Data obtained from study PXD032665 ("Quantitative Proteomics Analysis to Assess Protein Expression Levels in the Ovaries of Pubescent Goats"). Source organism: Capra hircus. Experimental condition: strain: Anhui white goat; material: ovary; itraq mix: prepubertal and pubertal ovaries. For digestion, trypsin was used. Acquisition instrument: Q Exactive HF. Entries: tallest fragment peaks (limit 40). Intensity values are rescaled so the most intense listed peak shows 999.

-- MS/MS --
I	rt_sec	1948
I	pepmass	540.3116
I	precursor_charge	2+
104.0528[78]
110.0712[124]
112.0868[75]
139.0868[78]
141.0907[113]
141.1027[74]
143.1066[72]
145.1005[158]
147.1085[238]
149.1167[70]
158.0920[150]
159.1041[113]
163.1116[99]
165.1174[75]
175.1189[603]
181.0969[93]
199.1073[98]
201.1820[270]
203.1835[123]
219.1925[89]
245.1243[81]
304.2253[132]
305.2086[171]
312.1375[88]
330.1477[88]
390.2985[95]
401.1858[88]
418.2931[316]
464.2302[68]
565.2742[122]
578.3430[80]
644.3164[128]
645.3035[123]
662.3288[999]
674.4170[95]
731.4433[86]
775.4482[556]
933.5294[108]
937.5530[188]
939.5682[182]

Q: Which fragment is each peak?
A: 104.0528 (imm(M)); 112.0868 (imm(R-17)); 158.0920 (y1-17); 175.1189 (y1); 181.0969 (int(PT-18)); 199.1073 (int(PT)); 245.1243 (y2-17); 312.1375 (int(PTM-18)); 330.1477 (int(PTM)); 390.2985 (a1); 401.1858 (int(PTMA)); 418.2931 (b1); 464.2302 (y4); 565.2742 (y5); 644.3164 (y6-18); 645.3035 (y6-17); 662.3288 (y6)

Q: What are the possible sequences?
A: (itraq8)-IPTMASR - 0.95

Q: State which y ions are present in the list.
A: y1, y4, y5 and y6.

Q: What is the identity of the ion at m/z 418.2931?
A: m/z 418.2931: b1, the first residue (I), charge 1+.